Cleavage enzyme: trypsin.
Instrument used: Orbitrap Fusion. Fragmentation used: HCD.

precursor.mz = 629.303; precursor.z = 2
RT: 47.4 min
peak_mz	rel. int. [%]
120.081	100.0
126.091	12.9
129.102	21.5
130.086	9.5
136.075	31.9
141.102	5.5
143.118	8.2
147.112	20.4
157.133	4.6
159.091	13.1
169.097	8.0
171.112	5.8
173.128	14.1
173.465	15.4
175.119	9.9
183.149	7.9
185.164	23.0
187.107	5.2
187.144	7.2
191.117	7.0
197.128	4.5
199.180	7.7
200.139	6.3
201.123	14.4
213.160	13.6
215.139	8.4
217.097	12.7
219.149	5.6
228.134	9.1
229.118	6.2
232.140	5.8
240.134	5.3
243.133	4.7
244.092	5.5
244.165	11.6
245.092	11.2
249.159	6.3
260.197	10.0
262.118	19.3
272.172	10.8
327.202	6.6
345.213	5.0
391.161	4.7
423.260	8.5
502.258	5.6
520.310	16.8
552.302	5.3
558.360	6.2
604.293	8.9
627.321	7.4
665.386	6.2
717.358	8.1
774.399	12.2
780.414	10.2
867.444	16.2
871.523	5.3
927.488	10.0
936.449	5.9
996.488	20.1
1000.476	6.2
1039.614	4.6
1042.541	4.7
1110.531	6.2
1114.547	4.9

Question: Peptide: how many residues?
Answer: It has 10 residues.

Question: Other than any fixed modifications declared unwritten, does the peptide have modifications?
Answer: No, none.

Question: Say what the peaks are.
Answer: 147.112 y1, 260.197 y2, 423.260 y3, 552.302 y4, 665.386 y5, 780.414 y6, 867.444 y7, 996.488 y8, 1110.531 y9, 262.118 b2, 391.161 b3, 129.102 y1-H2O, 130.086 y1-NH3, 245.092 b2-NH3, 120.081 imm F, 136.075 imm Y

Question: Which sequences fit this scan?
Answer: FNESDLEYLK (prob. 0.99)

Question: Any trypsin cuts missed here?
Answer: The peptide contains none.

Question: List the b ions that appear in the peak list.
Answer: b2 and b3.

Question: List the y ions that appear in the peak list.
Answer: y1, y2, y3, y4, y5, y6, y7, y8 and y9.